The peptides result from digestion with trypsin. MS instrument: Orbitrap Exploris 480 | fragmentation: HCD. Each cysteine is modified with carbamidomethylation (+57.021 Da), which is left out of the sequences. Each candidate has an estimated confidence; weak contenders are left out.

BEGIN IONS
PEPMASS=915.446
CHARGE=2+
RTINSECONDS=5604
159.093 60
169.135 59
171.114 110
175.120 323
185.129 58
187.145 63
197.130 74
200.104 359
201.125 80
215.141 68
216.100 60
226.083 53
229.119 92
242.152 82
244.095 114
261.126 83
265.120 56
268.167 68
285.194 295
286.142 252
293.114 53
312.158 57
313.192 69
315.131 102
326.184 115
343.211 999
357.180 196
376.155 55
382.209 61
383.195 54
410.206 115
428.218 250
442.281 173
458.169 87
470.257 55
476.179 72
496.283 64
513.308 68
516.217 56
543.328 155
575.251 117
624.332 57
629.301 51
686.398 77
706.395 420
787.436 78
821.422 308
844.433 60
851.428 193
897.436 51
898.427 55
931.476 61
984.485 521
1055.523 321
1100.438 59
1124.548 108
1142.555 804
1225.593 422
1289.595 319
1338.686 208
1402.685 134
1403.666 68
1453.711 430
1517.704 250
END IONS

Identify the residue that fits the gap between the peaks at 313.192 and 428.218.
The gap equals 115.026 and corresponds to aspartate (D), which has a residue mass of 115.027.

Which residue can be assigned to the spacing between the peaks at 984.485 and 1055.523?
The spacing of 71.038 matches alanine (A), whose residue mass is 71.037.

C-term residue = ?
R, that is, arginine.

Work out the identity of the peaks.
175.120 y1; 343.211 y3; 442.281 y4; 543.328 y5; 706.395 y6; 821.422 y7; 984.485 y8; 1055.523 y9; 1142.555 y10; 1289.595 y11; 1402.685 y12; 1517.704 y13; 200.104 b3; 313.192 b4; 428.218 b5; 326.184 y3-NH3; 1124.548 y10-H2O; 1225.593 y11-CH4SO; 1338.686 y12-CH4SO; 1453.711 y13-CH4SO; 410.206 b5-H2O; 285.194 a4; 169.135 VP-CO internal; 171.114 GI internal; 197.130 VP internal; 201.125 TV internal; 229.119 ID internal; 242.152 AGI internal; 265.120 YT internal; 268.167 VPA internal; 286.142 GID internal; 357.180 AGID internal; 376.155 DLM[+15.9949] internal

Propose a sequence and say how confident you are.
1. AAGIDLM[+15.9949]SAYDYTVPAR (confident)